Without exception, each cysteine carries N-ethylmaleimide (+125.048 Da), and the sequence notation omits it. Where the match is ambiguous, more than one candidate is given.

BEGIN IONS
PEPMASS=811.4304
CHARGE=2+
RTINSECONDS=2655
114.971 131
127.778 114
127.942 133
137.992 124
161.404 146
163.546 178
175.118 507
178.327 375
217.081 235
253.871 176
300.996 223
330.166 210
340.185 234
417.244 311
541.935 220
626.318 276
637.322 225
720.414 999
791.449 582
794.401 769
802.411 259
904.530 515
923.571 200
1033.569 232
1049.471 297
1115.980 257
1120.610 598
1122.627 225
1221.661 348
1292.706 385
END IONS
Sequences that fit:
1. SEIATSELAPTHPIR, probability 99%
Modified residues: none
Chemical formula: C70H116N20O24
Calculated monoisotopic mass: 1620.8471 Da
Precursor error: -0.5 ppm
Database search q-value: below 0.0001
Termini: one end was not made by the enzyme
Order not shown by the fragments: S1-E2, P10-I14
Peak labels: y1 (175.118); y6 (720.414); y7 (791.449); y8 (904.530); y9 (1033.569); y10 (1120.610); y11 (1221.661); y12 (1292.706); b2 (217.081); b3 (330.166); p-H2O 2+ (802.411)

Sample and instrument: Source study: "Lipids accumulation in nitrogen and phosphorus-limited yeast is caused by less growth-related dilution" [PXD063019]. Species in the dataset: Yarrowia lipolytica and Rhodotorula toruloides. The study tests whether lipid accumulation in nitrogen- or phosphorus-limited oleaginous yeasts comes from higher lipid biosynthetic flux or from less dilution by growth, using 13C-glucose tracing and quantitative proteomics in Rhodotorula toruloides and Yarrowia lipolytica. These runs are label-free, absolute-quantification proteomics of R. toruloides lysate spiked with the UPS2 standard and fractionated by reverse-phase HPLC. Experimental condition: strain: IFO0880; material: cells; method: label-free data-dependent acquisition, Orbitrap Fusion Lumos. Digested with trypsin. MS/MS fragmentation: HCD.